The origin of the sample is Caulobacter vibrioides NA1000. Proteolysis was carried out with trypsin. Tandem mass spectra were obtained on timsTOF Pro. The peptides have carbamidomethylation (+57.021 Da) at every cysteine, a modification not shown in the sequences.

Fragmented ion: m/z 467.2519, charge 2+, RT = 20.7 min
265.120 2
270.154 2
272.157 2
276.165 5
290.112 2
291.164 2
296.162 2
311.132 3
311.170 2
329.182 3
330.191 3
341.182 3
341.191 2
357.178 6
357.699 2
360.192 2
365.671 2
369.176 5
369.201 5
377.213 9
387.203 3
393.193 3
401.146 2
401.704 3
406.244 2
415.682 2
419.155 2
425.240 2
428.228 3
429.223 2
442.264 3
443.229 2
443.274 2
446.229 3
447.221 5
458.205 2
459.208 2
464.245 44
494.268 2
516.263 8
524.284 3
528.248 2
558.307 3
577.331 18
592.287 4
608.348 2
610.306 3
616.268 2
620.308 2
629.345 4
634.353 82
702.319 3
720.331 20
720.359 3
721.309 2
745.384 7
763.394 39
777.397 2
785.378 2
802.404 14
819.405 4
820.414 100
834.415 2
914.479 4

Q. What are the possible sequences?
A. LGEGLSTTR (confidence 99%)

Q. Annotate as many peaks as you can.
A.
272.157	a3
276.165	y2
329.182	a4
357.178	b4
360.192	y3-NH3
377.213	y3
401.704	y8-H2O 2+
447.221	y4-NH3
464.245	y4
577.331	y5
634.353	y6
745.384	y7-H2O
763.394	y7
802.404	y8-H2O
820.414	y8

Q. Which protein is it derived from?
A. GDP-perosamine synthase (per, Q9A9H3), residues 292 to 300.

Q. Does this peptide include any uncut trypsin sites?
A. None.

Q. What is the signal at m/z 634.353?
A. m/z 634.353 represents y6, namely the last 6 residues (GLSTTR), charge 1+.